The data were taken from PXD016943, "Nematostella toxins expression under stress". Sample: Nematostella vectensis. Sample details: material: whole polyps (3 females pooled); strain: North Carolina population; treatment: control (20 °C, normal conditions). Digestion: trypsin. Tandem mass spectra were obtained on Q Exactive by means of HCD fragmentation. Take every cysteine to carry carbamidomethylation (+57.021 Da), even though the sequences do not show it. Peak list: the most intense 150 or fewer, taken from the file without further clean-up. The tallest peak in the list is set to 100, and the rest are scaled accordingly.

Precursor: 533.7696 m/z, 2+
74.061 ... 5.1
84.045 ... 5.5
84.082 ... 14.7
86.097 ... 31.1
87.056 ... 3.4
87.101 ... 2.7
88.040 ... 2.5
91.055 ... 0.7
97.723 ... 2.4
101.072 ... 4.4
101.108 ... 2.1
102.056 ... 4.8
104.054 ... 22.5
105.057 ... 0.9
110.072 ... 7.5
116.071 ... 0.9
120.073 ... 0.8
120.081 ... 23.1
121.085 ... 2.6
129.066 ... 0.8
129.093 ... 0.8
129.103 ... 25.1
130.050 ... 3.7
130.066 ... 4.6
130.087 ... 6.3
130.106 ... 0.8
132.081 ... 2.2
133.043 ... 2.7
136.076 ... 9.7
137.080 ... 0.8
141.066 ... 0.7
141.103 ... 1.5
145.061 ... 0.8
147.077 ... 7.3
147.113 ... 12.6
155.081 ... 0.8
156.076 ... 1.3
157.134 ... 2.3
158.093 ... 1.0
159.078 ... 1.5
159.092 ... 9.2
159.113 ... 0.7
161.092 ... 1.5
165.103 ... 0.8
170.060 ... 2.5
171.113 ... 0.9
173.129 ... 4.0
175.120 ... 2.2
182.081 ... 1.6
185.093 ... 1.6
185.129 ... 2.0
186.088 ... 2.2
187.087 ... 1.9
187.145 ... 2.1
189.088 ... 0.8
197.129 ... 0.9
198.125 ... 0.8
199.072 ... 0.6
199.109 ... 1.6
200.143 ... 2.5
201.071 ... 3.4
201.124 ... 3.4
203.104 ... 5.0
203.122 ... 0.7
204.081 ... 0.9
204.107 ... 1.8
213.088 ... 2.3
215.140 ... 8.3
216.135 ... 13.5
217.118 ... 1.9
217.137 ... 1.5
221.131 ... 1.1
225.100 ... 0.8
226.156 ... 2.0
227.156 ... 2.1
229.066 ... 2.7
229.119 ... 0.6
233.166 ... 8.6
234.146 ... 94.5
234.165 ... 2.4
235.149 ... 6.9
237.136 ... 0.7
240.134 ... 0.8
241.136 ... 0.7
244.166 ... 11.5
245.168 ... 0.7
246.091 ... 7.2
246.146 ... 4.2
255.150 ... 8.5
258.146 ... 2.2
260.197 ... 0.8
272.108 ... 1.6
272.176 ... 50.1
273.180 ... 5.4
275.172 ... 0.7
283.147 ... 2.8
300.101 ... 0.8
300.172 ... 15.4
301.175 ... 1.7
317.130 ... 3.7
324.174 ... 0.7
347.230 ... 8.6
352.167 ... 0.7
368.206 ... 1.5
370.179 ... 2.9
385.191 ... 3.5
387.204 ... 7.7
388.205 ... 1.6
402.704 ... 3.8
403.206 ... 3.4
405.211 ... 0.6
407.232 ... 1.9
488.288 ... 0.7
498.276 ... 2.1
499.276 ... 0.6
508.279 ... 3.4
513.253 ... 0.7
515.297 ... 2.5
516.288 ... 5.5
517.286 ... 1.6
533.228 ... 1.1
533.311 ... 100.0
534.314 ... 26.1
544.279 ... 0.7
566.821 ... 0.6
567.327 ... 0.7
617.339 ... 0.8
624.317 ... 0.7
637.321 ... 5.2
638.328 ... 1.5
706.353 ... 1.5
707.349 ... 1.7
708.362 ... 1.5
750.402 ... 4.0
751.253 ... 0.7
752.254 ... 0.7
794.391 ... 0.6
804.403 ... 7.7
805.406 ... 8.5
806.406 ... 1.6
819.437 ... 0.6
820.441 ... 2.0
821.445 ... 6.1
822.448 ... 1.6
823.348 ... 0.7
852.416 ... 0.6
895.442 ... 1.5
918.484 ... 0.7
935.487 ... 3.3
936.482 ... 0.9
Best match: MNALETYPK
Confidence: firm
Elemental formula: C47H75N11O15S
Calculated monoisotopic mass: 1065.5165 Da
Explained intensity: 26%
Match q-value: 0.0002
Organism: Nematostella vectensis
Observed mass: 1065.525 Da
Residues the ladder does not order: none
Assigned peaks:
* 74.061 = Imm-T
* 84.045 = Imm-E-H2O
* 84.082 = Imm-K-NH3
* 86.097 = Imm-L/I
* 87.056 = Imm-N
* 87.101 = Imm-L/I iso1
* 101.108 = Imm-K
* 102.056 = Imm-E
* 104.054 = Imm-M
* 105.057 = Imm-M iso1
* 129.103 = y1-H2O
* 130.087 = y1-NH3
* 136.076 = Imm-Y
* 137.080 = Imm-Y iso1
* 147.113 = y1
* 226.156 = y2-H2O
* 229.066 = b2-NH3
* 244.166 = y2
* 245.168 = y2 iso1
* 246.091 = b2
* 300.101 = b3-NH3
* 317.130 = b3
* 407.232 = y3
* 508.279 = y4
* 637.321 = y5
* 638.328 = y5 iso1
* 750.402 = y6
* 821.445 = y7
* 822.448 = y7 iso1
* 935.487 = y8